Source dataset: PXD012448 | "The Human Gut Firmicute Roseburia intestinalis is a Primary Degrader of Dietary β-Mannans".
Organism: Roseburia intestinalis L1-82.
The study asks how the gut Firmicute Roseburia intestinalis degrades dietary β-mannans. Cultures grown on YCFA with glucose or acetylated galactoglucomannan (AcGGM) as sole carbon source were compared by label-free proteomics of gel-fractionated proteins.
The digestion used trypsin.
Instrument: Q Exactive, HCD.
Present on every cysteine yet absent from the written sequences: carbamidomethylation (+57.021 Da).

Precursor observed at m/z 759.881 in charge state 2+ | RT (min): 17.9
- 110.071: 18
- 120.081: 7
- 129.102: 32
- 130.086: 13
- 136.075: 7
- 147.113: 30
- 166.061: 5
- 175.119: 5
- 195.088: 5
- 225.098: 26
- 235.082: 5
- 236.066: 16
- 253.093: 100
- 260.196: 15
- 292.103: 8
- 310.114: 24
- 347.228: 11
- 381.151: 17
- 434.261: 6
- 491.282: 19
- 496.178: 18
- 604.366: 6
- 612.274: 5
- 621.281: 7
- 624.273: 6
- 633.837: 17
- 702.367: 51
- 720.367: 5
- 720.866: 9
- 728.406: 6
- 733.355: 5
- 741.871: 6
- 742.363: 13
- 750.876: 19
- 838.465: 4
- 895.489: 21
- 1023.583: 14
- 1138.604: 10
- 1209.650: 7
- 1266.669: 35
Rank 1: DHGADKGSFLGSSLK [secure, 99%]
Modifications: none
Calculated mass: 1517.7474 Da
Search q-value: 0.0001
Order not shown by the fragments: S8-F9
Identified fragments: imm(H) at 110.07; imm(F) at 120.08; y1-H2O at 129.10; y1-NH3 at 130.09; y1 at 147.11; int(HG) at 195.09; a2 at 225.10; b2-H2O at 235.08; b2 at 253.09; y2 at 260.20; b3-H2O at 292.10; b3 at 310.11; y3 at 347.23; b4 at 381.15; y4 at 434.26; y5 at 491.28; b5 at 496.18; y6 at 604.37; b13-H2O^2 at 621.28; b6 at 624.27; y13^2 at 633.84; y14^2 at 702.37; precursor-H2O^2 at 750.88; y8 at 838.47; y9 at 895.49; y10 at 1023.58; y11 at 1138.60; y12 at 1209.65; y13 at 1266.67